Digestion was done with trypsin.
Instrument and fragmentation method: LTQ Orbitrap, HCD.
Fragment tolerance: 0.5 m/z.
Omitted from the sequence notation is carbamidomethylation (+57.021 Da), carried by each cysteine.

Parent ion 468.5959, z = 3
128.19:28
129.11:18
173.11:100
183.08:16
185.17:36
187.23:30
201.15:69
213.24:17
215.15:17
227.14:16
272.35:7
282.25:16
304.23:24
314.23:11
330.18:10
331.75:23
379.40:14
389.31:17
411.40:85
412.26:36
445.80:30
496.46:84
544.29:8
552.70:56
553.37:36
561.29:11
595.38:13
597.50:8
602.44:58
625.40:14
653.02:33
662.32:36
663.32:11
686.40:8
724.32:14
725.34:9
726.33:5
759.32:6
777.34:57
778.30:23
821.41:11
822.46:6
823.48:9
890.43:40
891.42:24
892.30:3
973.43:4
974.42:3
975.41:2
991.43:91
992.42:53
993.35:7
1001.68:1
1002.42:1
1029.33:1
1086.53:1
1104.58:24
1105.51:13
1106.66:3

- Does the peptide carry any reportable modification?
  None.

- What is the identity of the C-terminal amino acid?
  The residue is arginine (R).

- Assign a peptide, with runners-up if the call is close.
    VTVITLDTKEER | very strong, 99%

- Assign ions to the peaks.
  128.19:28 [?]
129.11:18 [?]
173.11:100 [a2]
183.08:16 [b2-H2O]
185.17:36 [?]
187.23:30 [?]
201.15:69 [b2]
213.24:17 [?]
215.15:17 [?]
227.14:16 [?]
272.35:7 [?]
282.25:16 [b3-H2O]
304.23:24 [y2]
314.23:11 [b6++]
330.18:10 [?]
331.75:23 [y5++]
379.40:14 [?]
389.31:17 [y6++]
411.40:85 [?]
412.26:36 [?]
445.80:30 [y7++]
496.46:84 [y8++]
544.29:8 [?]
552.70:56 [y9++]
553.37:36 [?]
561.29:11 [y4]
595.38:13 [?]
597.50:8 [?]
602.44:58 [y10++]
625.40:14 [?]
653.02:33 [y11++]
662.32:36 [y5]
663.32:11 [y5 isotope]
686.40:8 [?]
724.32:14 [?]
725.34:9 [?]
726.33:5 [?]
759.32:6 [y6-H2O]
777.34:57 [y6]
778.30:23 [y6 isotope]
821.41:11 [?]
822.46:6 [?]
823.48:9 [?]
890.43:40 [y7]
891.42:24 [y7 isotope]
892.30:3 [?]
973.43:4 [y8-H2O]
974.42:3 [?]
975.41:2 [?]
991.43:91 [y8]
992.42:53 [y8 isotope]
993.35:7 [?]
1001.68:1 [?]
1002.42:1 [?]
1029.33:1 [?]
1086.53:1 [y9-H2O]
1104.58:24 [y9]
1105.51:13 [y9 isotope]
1106.66:3 [?]

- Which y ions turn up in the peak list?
  y2, y4, y5, y6, y7, y8, y9, y10 and y11.

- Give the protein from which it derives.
  Myosin heavy chain, fast skeletal muscle (myhz1.3, B8A569), residues 60 to 71; the same sequence is also encoded elsewhere (other genes: 3).